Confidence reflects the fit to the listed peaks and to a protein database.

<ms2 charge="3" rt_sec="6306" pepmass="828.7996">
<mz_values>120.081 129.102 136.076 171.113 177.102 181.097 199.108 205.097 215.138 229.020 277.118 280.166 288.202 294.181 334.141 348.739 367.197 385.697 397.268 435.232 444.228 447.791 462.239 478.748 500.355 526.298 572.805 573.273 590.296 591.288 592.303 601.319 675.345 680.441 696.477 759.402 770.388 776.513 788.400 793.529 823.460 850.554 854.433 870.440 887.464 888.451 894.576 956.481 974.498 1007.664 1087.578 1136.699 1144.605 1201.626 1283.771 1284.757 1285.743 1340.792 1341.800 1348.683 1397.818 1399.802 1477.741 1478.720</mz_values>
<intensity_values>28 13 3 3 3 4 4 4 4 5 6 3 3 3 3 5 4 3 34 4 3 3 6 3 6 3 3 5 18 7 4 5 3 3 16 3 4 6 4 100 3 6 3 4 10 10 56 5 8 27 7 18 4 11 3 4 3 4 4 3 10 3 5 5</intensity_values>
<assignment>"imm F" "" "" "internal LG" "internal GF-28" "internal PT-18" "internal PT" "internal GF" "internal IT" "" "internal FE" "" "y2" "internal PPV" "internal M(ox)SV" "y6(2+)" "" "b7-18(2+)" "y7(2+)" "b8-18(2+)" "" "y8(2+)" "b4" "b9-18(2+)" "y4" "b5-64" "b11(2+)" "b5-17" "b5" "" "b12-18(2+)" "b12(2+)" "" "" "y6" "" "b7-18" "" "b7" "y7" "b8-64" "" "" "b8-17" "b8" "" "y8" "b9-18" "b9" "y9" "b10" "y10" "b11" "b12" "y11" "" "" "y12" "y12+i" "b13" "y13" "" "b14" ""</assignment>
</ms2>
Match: KM(ox)SVQPTVSLGGFEITPPVVLRL [99%]
Mods: oxidation on M2
Formula: C113H190N28O32S
Monoisotopic mass: 2483.3822 Da
Mass error: -2.1 ppm
Intensity explained: 84%
Bonds covered: 15 of 22
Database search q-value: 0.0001
Source protein: Nucleophosmin (NPM1, P06748)
Precursor neutral mass: 2483.377 Da
Order taken from the database: K1-V4, P6-T7, P18-V19, V20-L21, R22-L23

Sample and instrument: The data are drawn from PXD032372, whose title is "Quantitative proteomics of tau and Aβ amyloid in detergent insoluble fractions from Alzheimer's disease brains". This one is from Homo sapiens. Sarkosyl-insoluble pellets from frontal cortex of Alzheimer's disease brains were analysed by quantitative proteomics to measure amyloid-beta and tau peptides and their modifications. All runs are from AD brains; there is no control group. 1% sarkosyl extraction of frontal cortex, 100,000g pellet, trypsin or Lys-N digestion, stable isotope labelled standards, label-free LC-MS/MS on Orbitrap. The sample: material: frontal cortex; clinical group: Alzheimer's disease. Proteins were digested with Lys-N. For these measurements the instrument was Orbitrap Eclipse and fragmentation was done by HCD.